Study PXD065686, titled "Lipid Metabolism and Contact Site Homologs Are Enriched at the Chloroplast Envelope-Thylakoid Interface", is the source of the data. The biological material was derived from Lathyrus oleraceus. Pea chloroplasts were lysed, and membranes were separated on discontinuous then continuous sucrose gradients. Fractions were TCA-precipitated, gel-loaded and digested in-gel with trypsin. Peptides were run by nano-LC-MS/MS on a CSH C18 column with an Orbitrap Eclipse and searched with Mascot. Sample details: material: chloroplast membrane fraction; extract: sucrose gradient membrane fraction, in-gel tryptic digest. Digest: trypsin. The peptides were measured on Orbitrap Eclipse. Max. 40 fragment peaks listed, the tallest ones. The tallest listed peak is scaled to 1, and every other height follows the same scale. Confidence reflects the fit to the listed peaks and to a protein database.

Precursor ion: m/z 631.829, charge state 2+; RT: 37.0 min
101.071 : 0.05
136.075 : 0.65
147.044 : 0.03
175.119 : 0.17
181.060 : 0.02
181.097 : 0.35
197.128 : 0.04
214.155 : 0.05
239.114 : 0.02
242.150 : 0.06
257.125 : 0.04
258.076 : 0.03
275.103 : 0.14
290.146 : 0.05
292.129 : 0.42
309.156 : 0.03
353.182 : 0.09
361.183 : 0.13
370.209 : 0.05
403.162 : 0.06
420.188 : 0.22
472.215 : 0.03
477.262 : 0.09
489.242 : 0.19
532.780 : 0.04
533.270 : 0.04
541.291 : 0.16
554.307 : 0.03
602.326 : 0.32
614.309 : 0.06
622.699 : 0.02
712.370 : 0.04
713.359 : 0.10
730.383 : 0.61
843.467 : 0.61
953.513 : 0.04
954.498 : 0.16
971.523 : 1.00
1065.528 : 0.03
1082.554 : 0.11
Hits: {"YQQIQLQADR": "99%"}
Modifications: none
Molecular formula: C54H87N17O18
Monoisotopic mass: 1261.6415 Da
Share of listed intensity explained: 88%
Backbone bonds with an ion: 8 of 9
Protein's organism: Pisum sativum
Order not shown by the fragments: Y1-Q2
Peak annotations:
101.071 : 0.05 (immonium Q)
136.075 : 0.65 (immonium Y)
147.044 : 0.03 (none)
175.119 : 0.17 (y1)
181.060 : 0.02 (none)
181.097 : 0.35 (none)
197.128 : 0.04 (none)
214.155 : 0.05 (internal QI-CO)
239.114 : 0.02 (none)
242.150 : 0.06 (internal QI)
257.125 : 0.04 (internal QQ)
258.076 : 0.03 (none)
275.103 : 0.14 (b2-NH3)
290.146 : 0.05 (y2)
292.129 : 0.42 (b2)
309.156 : 0.03 (none)
353.182 : 0.09 (none)
361.183 : 0.13 (y3)
370.209 : 0.05 (internal QQI)
403.162 : 0.06 (b3-NH3)
420.188 : 0.22 (b3)
472.215 : 0.03 (y4-NH3)
477.262 : 0.09 (y8-H2O++)
489.242 : 0.19 (y4)
532.780 : 0.04 (none)
533.270 : 0.04 (b4)
541.291 : 0.16 (y9-H2O++)
554.307 : 0.03 (none)
602.326 : 0.32 (y5)
614.309 : 0.06 (none)
622.699 : 0.02 (none)
712.370 : 0.04 (y6-H2O)
713.359 : 0.10 (y6-NH3)
730.383 : 0.61 (y6)
843.467 : 0.61 (y7)
953.513 : 0.04 (y8-H2O)
954.498 : 0.16 (y8-NH3)
971.523 : 1.00 (y8)
1065.528 : 0.03 (none)
1082.554 : 0.11 (y9-NH3)